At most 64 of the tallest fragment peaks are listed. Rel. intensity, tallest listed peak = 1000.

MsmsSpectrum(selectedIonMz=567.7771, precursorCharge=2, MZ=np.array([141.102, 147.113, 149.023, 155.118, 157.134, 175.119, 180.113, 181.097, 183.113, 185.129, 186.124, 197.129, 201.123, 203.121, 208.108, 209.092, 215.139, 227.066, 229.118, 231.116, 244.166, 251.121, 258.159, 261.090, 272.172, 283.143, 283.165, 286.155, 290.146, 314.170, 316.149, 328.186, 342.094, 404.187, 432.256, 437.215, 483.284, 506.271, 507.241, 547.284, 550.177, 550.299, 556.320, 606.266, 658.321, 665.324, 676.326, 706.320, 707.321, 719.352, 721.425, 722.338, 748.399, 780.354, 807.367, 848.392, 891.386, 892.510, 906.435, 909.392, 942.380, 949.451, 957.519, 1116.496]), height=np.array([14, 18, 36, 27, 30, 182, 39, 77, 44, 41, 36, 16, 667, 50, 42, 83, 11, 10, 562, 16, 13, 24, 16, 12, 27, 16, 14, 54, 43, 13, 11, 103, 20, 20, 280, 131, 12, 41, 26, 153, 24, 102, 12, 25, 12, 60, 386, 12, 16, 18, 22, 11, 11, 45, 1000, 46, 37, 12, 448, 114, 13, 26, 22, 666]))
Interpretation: DLVMEDTGVR - 99%
Mods: none | Calculated monoisotopic mass: 1133.5387 Da | Error: +0.9 ppm | Share of listed intensity explained: 63% | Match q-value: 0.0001 | Protein match: Nucleolar GTP-binding protein 2 (Gnl2, Q99LH1) | Residues: 181-190 | Protein's organism: Mus musculus | Neutral mass: 1133.540 Da
Labelled peaks:
  807.37 y7
  201.12 a2
  229.12 b2
  906.44 y8
  676.33 y6
  432.26 y4
  175.12 y1
  547.28 y5
  328.19 b3
  203.12 int VM-CO
  404.19 y7(2+)
  231.12 int VM
  658.32 y6-H2O
  261.09 int ME

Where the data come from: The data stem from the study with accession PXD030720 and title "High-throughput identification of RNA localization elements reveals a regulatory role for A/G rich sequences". The biological material was derived from Mus musculus. Desthiobiotinylated in vitro transcribed RNA probes on streptavidin beads incubated with differentiated CAD or N2a cell lysate; eluates TCA-precipitated, microwave-assisted trypsin digestion; nanoAcquity UPLC with Q Exactive, HCD; MaxQuant label-free. Sample details: material: RNA pull-down eluate from differentiated neuronal cell lysate; extract: desthiobiotinylated RNA affinity purification. Enzyme: trypsin. Source instrument: Q Exactive HF. Where isotope peaks gave a fragment's charge, it was converted to its singly charged m/z.